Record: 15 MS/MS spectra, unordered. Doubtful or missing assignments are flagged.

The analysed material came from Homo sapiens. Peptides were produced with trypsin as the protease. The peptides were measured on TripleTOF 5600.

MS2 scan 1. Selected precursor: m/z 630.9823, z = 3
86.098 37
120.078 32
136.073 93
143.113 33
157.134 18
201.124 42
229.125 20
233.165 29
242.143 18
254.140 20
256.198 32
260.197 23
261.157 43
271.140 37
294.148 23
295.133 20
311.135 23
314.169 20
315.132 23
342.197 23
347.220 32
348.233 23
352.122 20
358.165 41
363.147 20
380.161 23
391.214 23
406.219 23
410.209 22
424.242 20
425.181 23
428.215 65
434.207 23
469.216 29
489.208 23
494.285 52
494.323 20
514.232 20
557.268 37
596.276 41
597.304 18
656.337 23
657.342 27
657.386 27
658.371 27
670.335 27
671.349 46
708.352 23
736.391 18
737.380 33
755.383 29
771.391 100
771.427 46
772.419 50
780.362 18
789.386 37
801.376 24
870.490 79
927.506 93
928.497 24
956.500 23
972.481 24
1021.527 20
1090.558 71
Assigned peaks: 86.098 (Imm-L/I), 120.078 (Imm-F), 136.073 (Imm-Y), 157.134 (a2+), 260.197 (y2+), 271.140 (GVN internal), 315.132 (AQD internal), 410.209 (b4-H2O+), 425.181 (NYF internal), 428.215 (b4+), 434.207 (YGVN internal), 670.335 (b6+), 771.391 (y6+), 801.376 (b7+), 927.506 (y8+), 1090.558 (y9+)
Top candidate: IAQDLEMYGVNYFSIK
Est. probability: 90%
Molecular formula: C87H131N19O26S | Mass error: +0.9 ppm | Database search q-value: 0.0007 | Measured neutral mass: 1889.925 Da

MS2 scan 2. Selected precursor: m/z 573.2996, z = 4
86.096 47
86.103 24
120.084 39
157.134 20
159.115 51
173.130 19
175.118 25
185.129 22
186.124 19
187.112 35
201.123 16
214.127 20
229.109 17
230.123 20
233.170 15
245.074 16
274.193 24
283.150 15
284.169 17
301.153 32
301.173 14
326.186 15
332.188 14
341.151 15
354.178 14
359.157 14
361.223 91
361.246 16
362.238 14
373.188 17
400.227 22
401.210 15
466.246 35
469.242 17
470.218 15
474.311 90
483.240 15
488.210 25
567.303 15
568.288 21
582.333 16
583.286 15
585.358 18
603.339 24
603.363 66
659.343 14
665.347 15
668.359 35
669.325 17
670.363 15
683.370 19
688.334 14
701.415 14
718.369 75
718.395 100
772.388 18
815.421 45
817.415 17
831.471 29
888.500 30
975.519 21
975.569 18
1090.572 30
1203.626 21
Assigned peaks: 86.096 (Imm-L/I), 159.115 (a2+), 175.118 (y1+), 187.112 (b2+), 274.193 (y2+), 301.153 (b3+), 341.151 (TQE-H2O internal), 359.157 (TQE internal), 361.223 (y3+), 400.227 (b4+), 469.242 (b5-H2O+), 470.218 (b5-NH3+), 474.311 (y4+), 582.333 (b6-H2O+), 603.339 (y5+), 683.370 (b7-H2O+), 718.369 (y6+), 831.471 (y7+), 888.500 (y8+), 975.519 (y9+), 1203.626 (y11+)
Top candidate: SVNVSLTQEELDSGLDELSVR
Est. probability: 99%
Molecular formula: C95H160N26O39 | Mass error: +15.6 ppm | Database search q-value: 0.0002 | Measured neutral mass: 2289.169 Da

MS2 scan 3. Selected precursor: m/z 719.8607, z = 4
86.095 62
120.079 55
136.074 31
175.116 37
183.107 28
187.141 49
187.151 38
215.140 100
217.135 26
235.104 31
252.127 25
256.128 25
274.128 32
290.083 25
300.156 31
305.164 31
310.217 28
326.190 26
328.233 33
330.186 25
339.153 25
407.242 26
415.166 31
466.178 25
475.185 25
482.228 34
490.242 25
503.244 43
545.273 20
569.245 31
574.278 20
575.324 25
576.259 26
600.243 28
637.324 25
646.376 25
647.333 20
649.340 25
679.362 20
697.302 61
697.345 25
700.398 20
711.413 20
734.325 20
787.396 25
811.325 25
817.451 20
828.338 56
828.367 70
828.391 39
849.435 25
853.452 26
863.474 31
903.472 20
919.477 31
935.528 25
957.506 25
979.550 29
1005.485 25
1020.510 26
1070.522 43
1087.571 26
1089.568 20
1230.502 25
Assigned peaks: 86.095 (Imm-L/I), 120.079 (Imm-F), 175.116 (y1+), 187.141 (a2+), 215.140 (b2+), 305.164 (y2-NH3+), 310.217 (b3-H2O+), 569.245 (y4+), 575.324 (PVGAHL internal), 697.302 (y5+), 811.325 (y6-NH3+), 828.338 (y6+), 1230.502 (y9+)
Top candidate: TLLLTPVGAHLTNESVC(cam)EIMQSC(cam)FR
Est. probability: 90%
Molecular formula: C123H202N34O39S3 | Mass error: +3.7 ppm | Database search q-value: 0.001 | Measured neutral mass: 2875.414 Da

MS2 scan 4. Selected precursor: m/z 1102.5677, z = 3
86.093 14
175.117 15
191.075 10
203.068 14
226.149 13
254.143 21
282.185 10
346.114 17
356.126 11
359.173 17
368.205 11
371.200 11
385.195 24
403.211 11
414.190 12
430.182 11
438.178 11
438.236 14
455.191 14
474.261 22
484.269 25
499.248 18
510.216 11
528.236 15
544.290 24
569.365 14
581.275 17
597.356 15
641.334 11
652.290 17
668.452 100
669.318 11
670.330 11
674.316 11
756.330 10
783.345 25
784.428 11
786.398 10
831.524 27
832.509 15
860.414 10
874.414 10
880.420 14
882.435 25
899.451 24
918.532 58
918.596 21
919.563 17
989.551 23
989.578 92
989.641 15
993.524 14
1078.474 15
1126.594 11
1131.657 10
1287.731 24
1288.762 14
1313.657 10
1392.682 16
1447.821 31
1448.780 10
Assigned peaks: 175.117 (y1+), 203.068 (b2+), 652.290 (b7-NH3+), 668.452 (y6+), 669.318 (b7+), 783.345 (b8-NH3+), 831.524 (y7+), 918.532 (y8+), 989.578 (y9+), 1287.731 (y12+)
Top candidate: DSVNPGVMVLLGC(cam)GALSSTC(cam)GQLASYPLALVR
Est. probability: 90%
Molecular formula: C142H237N39O45S3 | Mass error: +5.9 ppm | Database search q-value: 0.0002 | Measured neutral mass: 3304.681 Da

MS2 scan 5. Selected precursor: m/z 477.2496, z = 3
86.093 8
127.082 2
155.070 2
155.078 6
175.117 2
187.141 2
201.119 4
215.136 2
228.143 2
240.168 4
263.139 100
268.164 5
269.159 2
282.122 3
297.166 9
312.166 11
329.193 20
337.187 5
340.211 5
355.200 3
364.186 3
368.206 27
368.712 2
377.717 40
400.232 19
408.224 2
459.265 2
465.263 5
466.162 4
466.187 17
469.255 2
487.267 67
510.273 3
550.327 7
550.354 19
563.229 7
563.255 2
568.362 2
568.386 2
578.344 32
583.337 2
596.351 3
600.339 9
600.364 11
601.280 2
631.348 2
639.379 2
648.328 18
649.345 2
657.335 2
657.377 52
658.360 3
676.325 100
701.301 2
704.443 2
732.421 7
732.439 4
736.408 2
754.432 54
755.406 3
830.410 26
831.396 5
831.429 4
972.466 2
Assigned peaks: 175.117 (y1+), 329.193 (y7++), 355.200 (PSAV internal), 368.712 (y8-H2O++), 377.717 (y8++), 583.337 (y6-NH3+), 600.339 (y6+), 648.328 (a6+), 657.377 (y7+), 676.325 (b6+), 736.408 (y8-H2O+), 754.432 (y8+), 830.410 (b8+)
Top candidate: TC(cam)IPGFPGAPSAVR
Est. probability: 65%
Measured neutral mass: 1428.727 Da

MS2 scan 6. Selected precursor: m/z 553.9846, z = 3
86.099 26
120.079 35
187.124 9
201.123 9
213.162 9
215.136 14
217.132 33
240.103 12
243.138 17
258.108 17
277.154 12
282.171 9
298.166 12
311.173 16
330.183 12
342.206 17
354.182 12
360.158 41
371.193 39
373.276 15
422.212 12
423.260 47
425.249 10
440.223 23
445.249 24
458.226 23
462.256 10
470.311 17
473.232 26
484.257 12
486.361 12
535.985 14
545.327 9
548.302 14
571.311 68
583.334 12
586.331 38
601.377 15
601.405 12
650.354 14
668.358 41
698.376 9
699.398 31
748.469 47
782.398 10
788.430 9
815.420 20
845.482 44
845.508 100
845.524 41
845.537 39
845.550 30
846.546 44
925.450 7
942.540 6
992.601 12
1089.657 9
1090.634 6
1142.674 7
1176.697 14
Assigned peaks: 86.099 (Imm-L/I), 120.079 (Imm-F), 201.123 (LS internal), 215.136 (a2+), 243.138 (b2+), 258.108 (EQ internal), 360.158 (PFD internal), 371.193 (b3+), 373.276 (y3+), 423.260 (y7++), 458.226 (EQLS internal), 486.361 (y4+), 545.327 (y9++), 548.302 (p-NH3+++), 571.311 (b5+), 650.354 (b6-H2O+), 668.358 (b6+), 748.469 (y6+), 815.420 (b7+), 845.508 (y7+), 992.601 (y8+)
Top candidate: IEQLSPFPFDLLLK
Est. probability: 99%
Molecular formula: C81H126N16O21 | Mass error: +2.2 ppm | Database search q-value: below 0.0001 | Measured neutral mass: 1658.932 Da

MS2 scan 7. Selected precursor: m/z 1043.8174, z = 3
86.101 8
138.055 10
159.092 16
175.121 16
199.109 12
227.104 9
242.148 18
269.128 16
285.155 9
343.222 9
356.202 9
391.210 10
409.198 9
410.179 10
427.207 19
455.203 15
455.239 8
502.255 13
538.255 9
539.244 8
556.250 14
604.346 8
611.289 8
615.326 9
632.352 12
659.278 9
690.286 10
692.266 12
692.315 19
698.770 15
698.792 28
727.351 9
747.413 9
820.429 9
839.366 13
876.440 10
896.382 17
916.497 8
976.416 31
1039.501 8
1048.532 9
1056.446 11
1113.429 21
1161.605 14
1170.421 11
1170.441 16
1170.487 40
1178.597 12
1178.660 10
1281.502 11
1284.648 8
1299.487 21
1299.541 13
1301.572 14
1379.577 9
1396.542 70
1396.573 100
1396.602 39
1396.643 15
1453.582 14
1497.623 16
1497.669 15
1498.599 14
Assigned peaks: 159.092 (Imm-W), 175.121 (y1+), 242.148 (b2+), 269.128 (PNG internal), 285.155 (LGN internal), 455.203 (PNGW internal), 556.250 (PNGWT internal), 604.346 (a5+), 632.352 (b5+), 692.266 (y5+), 698.770 (y12++), 896.382 (y7+), 916.497 (b8+), 1113.429 (y9+), 1161.605 (b10-NH3+), 1170.441 (y10+), 1299.487 (y11+), 1379.577 (y24-NH3++), 1396.542 (y12+)
Top candidate: LQLNYLGNYVPNGWTPEGGC(cam)GFC(cam)NQDR
Est. probability: 90%
Molecular formula: C136H197N39O43S2 | Mass error: +13.9 ppm | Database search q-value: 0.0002 | Measured neutral mass: 3128.430 Da

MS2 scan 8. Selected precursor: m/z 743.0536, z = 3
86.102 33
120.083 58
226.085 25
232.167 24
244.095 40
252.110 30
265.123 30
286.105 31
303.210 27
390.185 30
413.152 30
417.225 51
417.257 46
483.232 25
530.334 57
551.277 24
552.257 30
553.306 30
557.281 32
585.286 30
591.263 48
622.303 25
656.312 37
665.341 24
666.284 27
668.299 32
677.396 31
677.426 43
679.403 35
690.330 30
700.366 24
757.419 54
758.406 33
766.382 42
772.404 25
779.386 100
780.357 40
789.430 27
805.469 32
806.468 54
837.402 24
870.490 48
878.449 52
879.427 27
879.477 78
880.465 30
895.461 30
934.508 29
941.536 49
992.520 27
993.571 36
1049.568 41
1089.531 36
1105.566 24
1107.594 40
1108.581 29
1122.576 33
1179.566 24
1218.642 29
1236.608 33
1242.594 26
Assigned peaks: 553.306 (y11++), 779.386 (b6+), 878.449 (y9+), 1105.566 (y11+), 1122.576 (b9+), 1236.608 (b10+)
Top candidate: IDWNHITLENISSGSSLNVK
Est. probability: 60%
Competing matches: GGEEPIEESNILSPVQDGTKK, 5%
The evidence is split between these peptides.
Measured neutral mass: 2226.139 Da

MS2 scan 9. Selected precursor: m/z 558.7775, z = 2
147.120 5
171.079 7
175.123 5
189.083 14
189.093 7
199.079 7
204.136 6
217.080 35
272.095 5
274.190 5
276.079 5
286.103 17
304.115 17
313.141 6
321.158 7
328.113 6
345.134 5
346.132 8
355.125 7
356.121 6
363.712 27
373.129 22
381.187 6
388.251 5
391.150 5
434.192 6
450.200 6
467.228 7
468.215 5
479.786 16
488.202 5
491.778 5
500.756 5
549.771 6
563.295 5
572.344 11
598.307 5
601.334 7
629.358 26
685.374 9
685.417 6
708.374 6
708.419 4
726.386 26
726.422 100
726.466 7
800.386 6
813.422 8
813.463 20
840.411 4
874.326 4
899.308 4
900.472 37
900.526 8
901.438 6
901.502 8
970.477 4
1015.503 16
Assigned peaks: 189.083 (a2+), 217.080 (b2+), 286.103 (b3-H2O+), 304.115 (b3+), 363.712 (y7++), 373.129 (b4-H2O+), 388.251 (y3+), 391.150 (b4+), 467.228 (PGPSQ internal), 488.202 (b5+), 549.771 (p-H2O++), 572.344 (y5+), 629.358 (y6+), 726.422 (y7+), 813.463 (y8+), 900.472 (y9+), 1015.503 (y10+)
Top candidate: TDSSPGPSQIK
Est. probability: 99%
Molecular formula: C46H77N13O19 | Mass error: -4.9 ppm | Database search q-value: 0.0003 | Measured neutral mass: 1115.540 Da

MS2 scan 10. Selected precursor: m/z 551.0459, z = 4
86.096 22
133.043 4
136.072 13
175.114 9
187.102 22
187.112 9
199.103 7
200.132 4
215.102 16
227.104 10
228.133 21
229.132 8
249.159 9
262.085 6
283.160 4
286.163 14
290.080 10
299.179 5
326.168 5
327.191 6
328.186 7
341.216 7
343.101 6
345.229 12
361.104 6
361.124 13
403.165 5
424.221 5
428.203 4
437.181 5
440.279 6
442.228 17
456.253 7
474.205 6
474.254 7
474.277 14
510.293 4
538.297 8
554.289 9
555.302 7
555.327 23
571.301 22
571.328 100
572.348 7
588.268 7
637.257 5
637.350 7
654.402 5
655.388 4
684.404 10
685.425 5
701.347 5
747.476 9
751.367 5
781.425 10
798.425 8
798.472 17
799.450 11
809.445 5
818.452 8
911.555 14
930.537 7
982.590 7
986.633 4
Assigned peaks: 86.096 (Imm-L/I), 133.043 (Imm-C(cam)), 215.102 (b2+), 227.104 (PE internal), 228.133 (LN internal), 229.132 (y2-NH3+), 262.085 (C(cam)E-CO internal), 286.163 (y5++), 290.080 (C(cam)E internal), 326.168 (PEV internal), 328.186 (b3+), 341.216 (LNL internal), 345.229 (y3+), 403.165 (LC(cam)E internal), 424.221 (b4-H2O+), 442.228 (b4+), 456.253 (y4-H2O+), 474.205 (LC(cam)EA internal), 538.297 (b5-NH3+), 554.289 (y5-NH3+), 571.328 (y5+), 637.350 (b6-NH3+), 684.404 (y6+), 781.425 (y7-NH3+), 799.450 (b7-H2O+), 930.537 (b8+)
Top candidate: DVLNLVYLC(cam)EALNLPEVAR
Est. probability: 90%
Molecular formula: C98H161N25O30S | Mass error: -0.8 ppm | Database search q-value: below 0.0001 | Measured neutral mass: 2200.154 Da

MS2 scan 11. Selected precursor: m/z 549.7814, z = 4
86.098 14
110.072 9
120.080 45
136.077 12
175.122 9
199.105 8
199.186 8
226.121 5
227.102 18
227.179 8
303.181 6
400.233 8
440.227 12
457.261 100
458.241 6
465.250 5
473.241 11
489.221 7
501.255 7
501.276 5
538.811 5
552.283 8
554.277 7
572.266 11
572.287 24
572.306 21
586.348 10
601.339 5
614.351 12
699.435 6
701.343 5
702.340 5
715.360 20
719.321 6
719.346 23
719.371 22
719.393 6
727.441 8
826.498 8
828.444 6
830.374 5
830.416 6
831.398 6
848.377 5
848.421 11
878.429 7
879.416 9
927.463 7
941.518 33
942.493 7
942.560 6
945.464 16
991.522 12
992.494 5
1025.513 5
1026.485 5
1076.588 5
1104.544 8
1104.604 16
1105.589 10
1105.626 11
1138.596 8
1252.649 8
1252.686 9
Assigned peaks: 86.098 (Imm-L/I), 110.072 (Imm-H), 120.080 (Imm-F), 136.077 (Imm-Y), 175.122 (y1+), 199.186 (a2+), 226.121 (PQ internal), 227.179 (b2+), 303.181 (y2+), 400.233 (y3+), 440.227 (y4-NH3+), 457.261 (y4+), 465.250 (HLVD internal), 501.255 (LYSH internal), 554.277 (y5-H2O+), 572.287 (y5+), 701.343 (y6-H2O+), 702.340 (y6-NH3+), 719.346 (y6+), 826.498 (b7+), 830.374 (y7-H2O+), 848.377 (y7+), 941.518 (b8+), 945.464 (y8+), 1076.588 (a9+), 1104.604 (b9+)
Top candidate: ILYSHLVDYFPEFDGPQR
Est. probability: 99%
Molecular formula: C104H146N24O29 | Mass error: +12.6 ppm | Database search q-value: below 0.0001 | Measured neutral mass: 2195.096 Da

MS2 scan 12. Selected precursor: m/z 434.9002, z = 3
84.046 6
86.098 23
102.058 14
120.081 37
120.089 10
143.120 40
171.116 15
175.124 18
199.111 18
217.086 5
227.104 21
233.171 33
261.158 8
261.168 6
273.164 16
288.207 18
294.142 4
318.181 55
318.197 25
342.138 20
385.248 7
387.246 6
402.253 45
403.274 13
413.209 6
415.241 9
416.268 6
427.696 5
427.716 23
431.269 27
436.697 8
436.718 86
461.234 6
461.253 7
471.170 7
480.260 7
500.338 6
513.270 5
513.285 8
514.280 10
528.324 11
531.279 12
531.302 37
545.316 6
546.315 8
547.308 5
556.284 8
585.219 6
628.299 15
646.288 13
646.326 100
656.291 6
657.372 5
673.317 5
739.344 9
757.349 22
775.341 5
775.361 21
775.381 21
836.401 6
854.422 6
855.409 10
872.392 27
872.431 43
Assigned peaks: 84.046 (Imm-E-H2O), 86.098 (Imm-L/I), 120.081 (Imm-F), 143.120 (a2+), 171.116 (b2+), 175.124 (y1+), 199.111 (PE-CO internal), 227.104 (PE internal), 288.207 (y2+), 318.181 (b3+), 402.253 (y3+), 403.274 (a4+), 427.716 (y7-H2O++), 431.269 (b4+), 436.718 (y7++), 513.285 (y4-H2O+), 528.324 (b5+), 531.302 (y4+), 585.219 (PEDEN internal), 628.299 (y5-H2O+), 646.326 (y5+), 657.372 (b6+), 757.349 (y6-H2O+), 775.361 (y6+), 854.422 (y7-H2O+), 855.409 (y7-NH3+), 872.431 (y7+)
Top candidate: GLFLPEDENLR
Est. probability: 99%
Molecular formula: C58H91N15O19 | Mass error: +13.2 ppm | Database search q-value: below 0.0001 | Measured neutral mass: 1301.679 Da

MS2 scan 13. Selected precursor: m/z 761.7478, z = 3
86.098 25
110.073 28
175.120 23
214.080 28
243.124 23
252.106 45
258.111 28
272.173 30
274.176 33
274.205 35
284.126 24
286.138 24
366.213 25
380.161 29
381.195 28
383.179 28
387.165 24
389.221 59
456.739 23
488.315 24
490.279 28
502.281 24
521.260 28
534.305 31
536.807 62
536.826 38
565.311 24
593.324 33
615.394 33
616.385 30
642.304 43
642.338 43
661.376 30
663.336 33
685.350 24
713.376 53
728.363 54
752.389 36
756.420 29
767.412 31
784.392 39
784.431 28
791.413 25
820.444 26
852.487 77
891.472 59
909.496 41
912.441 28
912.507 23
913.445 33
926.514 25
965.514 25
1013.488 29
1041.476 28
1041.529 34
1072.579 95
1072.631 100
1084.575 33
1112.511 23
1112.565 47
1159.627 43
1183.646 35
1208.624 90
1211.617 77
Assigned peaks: 86.098 (Imm-L/I), 456.739 (b8++), 521.260 (b9++), 536.807 (y10++), 784.392 (b7+), 912.441 (b8+), 1041.476 (b9+), 1112.511 (b10+), 1211.617 (b11+)
Top candidate: RDQLEAAQEAVPPADIVFSVK
Est. probability: 90%
Molecular formula: C101H163N27O33 | Mass error: +13.5 ppm | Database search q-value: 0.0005 | Measured neutral mass: 2282.222 Da

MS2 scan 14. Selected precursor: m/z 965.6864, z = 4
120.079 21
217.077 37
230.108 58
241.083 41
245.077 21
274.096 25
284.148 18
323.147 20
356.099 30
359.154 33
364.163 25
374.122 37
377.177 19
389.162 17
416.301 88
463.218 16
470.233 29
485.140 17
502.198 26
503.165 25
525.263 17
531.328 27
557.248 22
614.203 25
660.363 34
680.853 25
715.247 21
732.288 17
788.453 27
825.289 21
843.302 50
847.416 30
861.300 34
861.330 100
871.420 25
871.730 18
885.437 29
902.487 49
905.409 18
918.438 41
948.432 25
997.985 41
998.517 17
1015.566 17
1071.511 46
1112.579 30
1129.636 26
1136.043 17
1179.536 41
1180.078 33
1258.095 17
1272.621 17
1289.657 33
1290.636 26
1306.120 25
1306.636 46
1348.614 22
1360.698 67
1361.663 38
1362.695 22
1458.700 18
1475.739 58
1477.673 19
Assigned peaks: 120.079 (Imm-F), 359.154 (b3+), 374.122 (EDE internal), 416.301 (y3+), 503.165 (EDEE internal), 531.328 (y4+), 660.363 (y5+), 680.853 (y11++), 715.247 (b6-NH3+), 732.288 (b6+), 843.302 (b7-H2O+), 847.416 (y14++), 861.300 (b7+), 885.437 (y7-NH3+), 902.487 (y7+), 948.432 (y16++), 997.985 (y17++), 998.517 (y8-NH3+), 1015.566 (y8+), 1071.511 (y18++), 1112.579 (y9-NH3+), 1136.043 (y19++), 1179.536 (y20++), 1272.621 (y10-NH3+), 1289.657 (y10+), 1306.120 (y23++), 1360.698 (y11+), 1458.700 (y12-NH3+)
Top candidate: TQEDEEEISTSPGVSEFVSDAFDAC(cam)NLNQEDLRK
Est. probability: 90%
Molecular formula: C160H247N43O66S | Mass error: +3.9 ppm | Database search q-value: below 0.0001 | Measured neutral mass: 3858.716 Da

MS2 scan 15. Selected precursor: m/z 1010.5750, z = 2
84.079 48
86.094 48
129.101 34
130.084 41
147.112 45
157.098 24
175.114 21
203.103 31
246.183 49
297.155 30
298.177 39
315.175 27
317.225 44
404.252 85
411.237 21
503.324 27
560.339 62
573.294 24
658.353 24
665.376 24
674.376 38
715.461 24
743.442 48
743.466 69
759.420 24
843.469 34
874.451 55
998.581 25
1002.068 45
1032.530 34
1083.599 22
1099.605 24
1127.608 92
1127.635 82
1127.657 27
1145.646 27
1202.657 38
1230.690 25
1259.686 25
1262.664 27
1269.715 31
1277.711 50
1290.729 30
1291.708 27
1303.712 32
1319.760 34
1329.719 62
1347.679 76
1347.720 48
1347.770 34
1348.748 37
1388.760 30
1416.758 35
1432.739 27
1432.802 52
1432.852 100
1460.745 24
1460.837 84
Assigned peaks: 86.094 (Imm-L/I), 129.101 (y1-H2O+), 130.084 (y1-NH3+), 147.112 (y1+), 203.103 (b2+), 246.183 (y2+), 298.177 (b3-H2O+), 404.252 (y4+), 503.324 (y5+), 560.339 (y6+), 743.442 (b7+), 998.581 (b10+), 1099.605 (a11+), 1127.608 (b11+), 1259.686 (y13-H2O+), 1347.679 (b13+), 1416.758 (y14-NH3+), 1460.745 (b14+)
Top candidate: TTLTGLRPGTEYGIGVSAVK
Est. probability: 99%
Molecular formula: C89H150N24O29 | Mass error: +17.5 ppm | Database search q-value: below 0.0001 | Measured neutral mass: 2019.135 Da